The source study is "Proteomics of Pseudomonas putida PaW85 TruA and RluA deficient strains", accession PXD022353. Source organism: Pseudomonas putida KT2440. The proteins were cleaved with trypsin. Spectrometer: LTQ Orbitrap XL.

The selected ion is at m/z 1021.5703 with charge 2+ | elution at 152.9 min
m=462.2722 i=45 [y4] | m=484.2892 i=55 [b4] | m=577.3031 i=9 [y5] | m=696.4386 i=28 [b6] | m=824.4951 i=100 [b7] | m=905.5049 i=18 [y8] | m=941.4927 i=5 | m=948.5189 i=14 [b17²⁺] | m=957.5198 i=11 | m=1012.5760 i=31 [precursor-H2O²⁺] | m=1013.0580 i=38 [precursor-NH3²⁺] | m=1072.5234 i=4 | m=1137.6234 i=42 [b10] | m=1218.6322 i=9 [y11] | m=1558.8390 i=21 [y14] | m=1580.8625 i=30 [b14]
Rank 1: RVLDIVQPTDKTVDALMK - probable
Calculated monoisotopic mass: 2041.1242 Da
Precursor error: +0.9 ppm
Share of listed intensity explained: 96%
Backbone bonds with an ion: 7 of 17
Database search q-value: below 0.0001
From protein: Small ribosomal subunit protein uS10 (rpsJ, Q88QN6)
Protein positions: 72-89
Neutral mass: 2041.126 Da